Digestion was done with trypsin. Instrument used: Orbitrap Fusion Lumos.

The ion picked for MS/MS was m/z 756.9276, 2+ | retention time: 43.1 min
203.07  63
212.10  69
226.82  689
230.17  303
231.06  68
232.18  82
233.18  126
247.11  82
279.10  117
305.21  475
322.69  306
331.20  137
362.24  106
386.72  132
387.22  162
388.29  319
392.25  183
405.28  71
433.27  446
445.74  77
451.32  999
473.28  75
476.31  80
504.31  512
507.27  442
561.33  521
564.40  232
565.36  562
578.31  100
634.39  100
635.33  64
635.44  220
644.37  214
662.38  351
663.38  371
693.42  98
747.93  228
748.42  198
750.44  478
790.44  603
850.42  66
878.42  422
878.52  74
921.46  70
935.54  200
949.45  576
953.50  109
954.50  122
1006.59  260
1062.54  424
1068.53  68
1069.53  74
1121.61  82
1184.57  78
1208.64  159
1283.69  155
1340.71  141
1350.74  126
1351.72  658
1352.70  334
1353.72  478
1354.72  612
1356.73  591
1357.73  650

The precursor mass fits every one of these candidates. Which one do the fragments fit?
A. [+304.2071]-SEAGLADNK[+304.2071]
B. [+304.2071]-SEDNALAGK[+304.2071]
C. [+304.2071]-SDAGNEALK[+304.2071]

Best fit: C
Matches (b and y ions) = 5 for A, 4 for B and 14 for C.

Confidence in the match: very high
Peak identities:
whole tag	305.21
b1	392.25
y1	451.32
b2	507.27
y2	564.40
b3	578.31
b4	635.33
y3	635.44
precursor-H2O++	747.93
precursor-NH3++	748.42
a6	850.42
b6	878.42
y5	878.52
a7	921.46
y6	935.54
b7	949.45
y7	1006.59
b8	1062.54
y8	1121.61
Probable second peptide in the scan: [+304.2071]-GAAGTQYDDSNMGQNK[+304.2071] (3+), giving b2 433.27, b3 504.31, b4 561.33, y2 565.36, b5 662.38, y3 693.42, y4 750.44, b6 790.44, b7 953.50, b8 1068.53